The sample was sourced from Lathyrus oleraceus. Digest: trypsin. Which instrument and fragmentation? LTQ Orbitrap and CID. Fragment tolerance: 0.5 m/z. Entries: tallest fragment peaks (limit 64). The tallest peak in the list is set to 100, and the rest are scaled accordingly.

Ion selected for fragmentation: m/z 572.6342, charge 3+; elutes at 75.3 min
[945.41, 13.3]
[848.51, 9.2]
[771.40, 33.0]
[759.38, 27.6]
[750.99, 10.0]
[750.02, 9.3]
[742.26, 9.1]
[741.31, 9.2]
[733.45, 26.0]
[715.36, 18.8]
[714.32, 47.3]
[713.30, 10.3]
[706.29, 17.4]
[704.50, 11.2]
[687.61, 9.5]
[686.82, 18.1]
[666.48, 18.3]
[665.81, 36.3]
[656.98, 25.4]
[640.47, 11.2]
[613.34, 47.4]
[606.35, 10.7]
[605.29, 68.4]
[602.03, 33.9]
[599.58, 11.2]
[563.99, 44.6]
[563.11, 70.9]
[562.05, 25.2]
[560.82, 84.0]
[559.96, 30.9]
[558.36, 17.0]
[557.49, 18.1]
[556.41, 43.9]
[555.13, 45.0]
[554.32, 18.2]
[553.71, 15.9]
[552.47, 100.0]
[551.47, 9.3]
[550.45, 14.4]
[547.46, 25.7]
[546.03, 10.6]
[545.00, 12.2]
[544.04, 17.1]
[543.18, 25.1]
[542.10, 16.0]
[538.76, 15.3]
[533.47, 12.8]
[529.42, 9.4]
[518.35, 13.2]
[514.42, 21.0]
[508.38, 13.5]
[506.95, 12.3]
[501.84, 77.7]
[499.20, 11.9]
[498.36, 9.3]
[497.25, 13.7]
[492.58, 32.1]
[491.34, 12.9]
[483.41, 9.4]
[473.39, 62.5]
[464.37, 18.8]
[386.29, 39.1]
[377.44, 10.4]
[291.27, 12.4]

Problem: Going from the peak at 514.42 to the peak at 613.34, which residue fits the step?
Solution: The peaks are 98.92 apart, matching valine (V) with residue mass 99.07.

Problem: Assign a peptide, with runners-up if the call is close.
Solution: SKAVQVTGPDGASVQGSK
Probability: 0.99

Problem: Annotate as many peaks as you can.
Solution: 552.47 y12²⁺, 501.84 y11²⁺, 605.29 y6, 473.39 y10²⁺, 613.34 b6, 714.32 b7, 556.41 b12²⁺, 386.29 b4 or b8²⁺, 665.81 y14²⁺, 602.03 y13²⁺, 771.40 b8, 492.58 b10²⁺, 733.45 y8, 514.42 b5, 497.25 b5-NH3, 945.41 y10, 518.35 y5, 291.27 y3, 606.35 y6 M+1, 713.30 b15²⁺, 750.99 y16²⁺, 848.51 y9

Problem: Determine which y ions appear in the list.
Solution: y3, y5, y6, y8, y9, y10, y11, y12, y13, y14 and y16.

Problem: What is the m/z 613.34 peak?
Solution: Ion: b6. m/z: 613.34. Corresponds to the first 6 residues (SKAVQV), charge 1+.